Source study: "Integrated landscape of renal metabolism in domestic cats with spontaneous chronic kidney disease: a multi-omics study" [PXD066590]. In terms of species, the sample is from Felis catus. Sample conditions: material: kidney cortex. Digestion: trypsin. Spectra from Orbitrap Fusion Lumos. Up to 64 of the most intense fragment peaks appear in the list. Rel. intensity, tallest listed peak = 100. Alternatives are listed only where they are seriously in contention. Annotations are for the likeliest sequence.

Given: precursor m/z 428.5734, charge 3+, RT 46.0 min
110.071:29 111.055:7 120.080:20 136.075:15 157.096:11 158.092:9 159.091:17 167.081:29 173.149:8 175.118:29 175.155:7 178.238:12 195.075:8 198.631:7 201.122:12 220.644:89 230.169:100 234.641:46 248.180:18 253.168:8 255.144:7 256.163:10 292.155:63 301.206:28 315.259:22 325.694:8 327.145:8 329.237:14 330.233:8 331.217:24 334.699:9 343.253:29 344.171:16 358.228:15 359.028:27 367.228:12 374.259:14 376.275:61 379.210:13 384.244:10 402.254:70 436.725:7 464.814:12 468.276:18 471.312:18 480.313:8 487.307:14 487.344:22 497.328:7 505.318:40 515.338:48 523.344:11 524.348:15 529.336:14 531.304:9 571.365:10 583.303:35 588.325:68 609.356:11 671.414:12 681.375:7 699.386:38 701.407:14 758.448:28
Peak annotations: 110.071 immonium H, 158.092 y1-NH3+, 159.091 immonium W, 175.118 y1+, 230.169 intact tag, 234.641 b2++, 292.155 b3++, 331.217 b1+, 344.171 y2-NH3+, 468.276 b2+, 531.304 y4+, 583.303 b3+, 588.325 y5+, 701.407 y6+
Possible sequences:
#1 (tmt)-THDIGGLWR 99%
Mods: a TMT 6/10/11-plex tag on the N-terminus
Calculated monoisotopic mass: 1282.6985 Da
Precursor error: -0.1 ppm
Matched intensity: 34%
Bonds covered: 6 of 8
Protein match: Flavin-containing monooxygenase 5 (FMO5, A0ABI8ACI5)
Species: Felis catus
Observed mass: 1282.698 Da
Order taken from the database: G6-W8